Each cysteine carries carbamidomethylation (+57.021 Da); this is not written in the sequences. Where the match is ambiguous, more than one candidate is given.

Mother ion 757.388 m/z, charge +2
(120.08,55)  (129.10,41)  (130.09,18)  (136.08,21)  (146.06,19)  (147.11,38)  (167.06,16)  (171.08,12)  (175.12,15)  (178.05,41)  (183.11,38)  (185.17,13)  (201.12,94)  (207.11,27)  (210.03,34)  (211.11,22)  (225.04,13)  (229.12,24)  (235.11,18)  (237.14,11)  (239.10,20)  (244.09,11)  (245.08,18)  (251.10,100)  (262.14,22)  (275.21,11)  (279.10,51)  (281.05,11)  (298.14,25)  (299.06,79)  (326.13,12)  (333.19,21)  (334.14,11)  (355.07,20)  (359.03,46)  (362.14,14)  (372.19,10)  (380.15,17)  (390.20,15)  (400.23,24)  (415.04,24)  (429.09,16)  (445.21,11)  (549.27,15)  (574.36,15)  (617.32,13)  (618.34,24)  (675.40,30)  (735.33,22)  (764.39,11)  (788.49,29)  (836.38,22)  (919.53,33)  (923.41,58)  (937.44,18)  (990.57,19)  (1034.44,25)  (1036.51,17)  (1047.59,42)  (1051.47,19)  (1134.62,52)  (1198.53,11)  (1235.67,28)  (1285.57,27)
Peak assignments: y1-H2O+ 129.10; y1-NH3+ 130.09; Imm-Y 136.08; y1+ 147.11; a2+ 251.10; y2+ 275.21; b2+ 279.10; b3-H2O+ 362.14; b3+ 380.15; y5+ 574.36; y12++ 618.34; y6+ 675.40; y7+ 788.49; y8+ 919.53; y9+ 990.57; y10+ 1047.59; y11+ 1134.62; y12+ 1235.67
First choice: DYTSGAMLTGELKK
Conf.: firm
Other possibilities: -
Modified residues: none
Theoretical neutral mass: 1512.7494 Da
Backbone bonds with an ion: 10 of 13
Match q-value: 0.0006
Protein: Tryptophan--tRNA ligase, cytoplasmic (WARS1, P23381)
Location: 419-432
Organism: Homo sapiens
Measured neutral mass: 1512.761 Da

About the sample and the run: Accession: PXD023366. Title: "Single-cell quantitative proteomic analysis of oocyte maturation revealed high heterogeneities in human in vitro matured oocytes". Source species: Homo sapiens. Digest: trypsin. MS2 spectra: HCD, acquired on Q Exactive HF.